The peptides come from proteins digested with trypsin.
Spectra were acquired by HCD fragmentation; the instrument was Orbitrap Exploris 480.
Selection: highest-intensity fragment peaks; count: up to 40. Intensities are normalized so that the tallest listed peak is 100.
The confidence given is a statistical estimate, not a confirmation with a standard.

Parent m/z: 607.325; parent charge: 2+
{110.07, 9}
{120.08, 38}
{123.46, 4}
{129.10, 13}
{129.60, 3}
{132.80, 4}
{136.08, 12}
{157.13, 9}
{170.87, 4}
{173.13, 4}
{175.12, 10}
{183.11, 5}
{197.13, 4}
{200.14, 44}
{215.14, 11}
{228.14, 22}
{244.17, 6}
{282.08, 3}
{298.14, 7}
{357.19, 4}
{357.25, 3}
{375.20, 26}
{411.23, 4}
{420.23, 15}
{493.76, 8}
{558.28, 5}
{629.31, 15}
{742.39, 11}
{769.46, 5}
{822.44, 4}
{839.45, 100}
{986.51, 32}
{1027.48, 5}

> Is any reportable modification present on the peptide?
None to report.

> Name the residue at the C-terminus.
Arginine, i.e. R.

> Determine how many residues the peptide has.
Residue count: 10.

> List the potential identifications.
NLFPLAYGYR
Confidence: 0.99

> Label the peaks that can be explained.
mz,ion
175.12,y1
558.28,y4
629.31,y5
742.39,y6
839.45,y7
420.23,y7²⁺
986.51,y8
493.76,y8²⁺
228.14,b2
375.20,b3
357.19,b3-H2O
200.14,a2
120.08,F immonium
136.08,Y immonium

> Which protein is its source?
Multimeric flavodoxin WrbA (SAMN02745219_00671, A0A1M6CGB7, Desulfofundulus thermosubterraneus), residues 139 to 148.

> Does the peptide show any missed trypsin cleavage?
No, none.

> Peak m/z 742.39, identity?
Identity of m/z 742.39: y6 - the last 6 residues (LAYGYR), charge 1+.